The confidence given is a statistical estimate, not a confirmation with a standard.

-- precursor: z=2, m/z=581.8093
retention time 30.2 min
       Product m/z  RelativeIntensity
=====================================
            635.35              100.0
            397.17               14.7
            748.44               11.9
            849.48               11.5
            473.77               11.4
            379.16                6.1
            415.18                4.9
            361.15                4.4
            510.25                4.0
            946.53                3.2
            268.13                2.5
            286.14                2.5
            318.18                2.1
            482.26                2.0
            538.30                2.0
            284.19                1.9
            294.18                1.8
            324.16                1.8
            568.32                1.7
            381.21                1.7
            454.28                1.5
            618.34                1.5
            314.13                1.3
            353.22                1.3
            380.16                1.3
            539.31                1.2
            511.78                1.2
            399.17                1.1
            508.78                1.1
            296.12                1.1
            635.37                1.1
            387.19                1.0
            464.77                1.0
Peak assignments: 538.30 is y4+ | 635.35 is y5+ +P | 318.18 is y5++ | 748.44 is y6+ +I | 849.48 is y7+ +T | 946.53 is y8+ +P | 473.77 is y8++ | 314.13 is b3+ +[+42.0106]-SSP | 415.18 is b4+ +T | 464.77 is y8-H2O++ | 508.78 is y9-NH3++ | 296.12 is b3-H2O+ | 397.17 is b4-H2O+ | 510.25 is b5-H2O+ | 482.26 is b9-H2O++ | 286.14 is a3+ | 387.19 is a4+ | 454.28 is IPSR internal
Sequence: [+42.0106]-SSPTIPSRLY
Chance of being right: 99%
Modifications: acetylation on the N-terminus
Formula: C52H83N13O17
Mass error: +0.9 ppm
Cleavages seen: 5 of 9
Source protein: Cytochrome b-c1 complex subunit 9 (Uqcr10, Q8R1I1)
Location: 2-11
Protein's organism: Mus musculus

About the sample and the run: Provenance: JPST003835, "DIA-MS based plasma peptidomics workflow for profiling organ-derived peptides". The sample comes from Mus musculus. Recorded for this sample: material: kidney; extract: endogenous peptide extract. The experiment did not involve protease digestion of the sample. Instrument = timsTOF HT.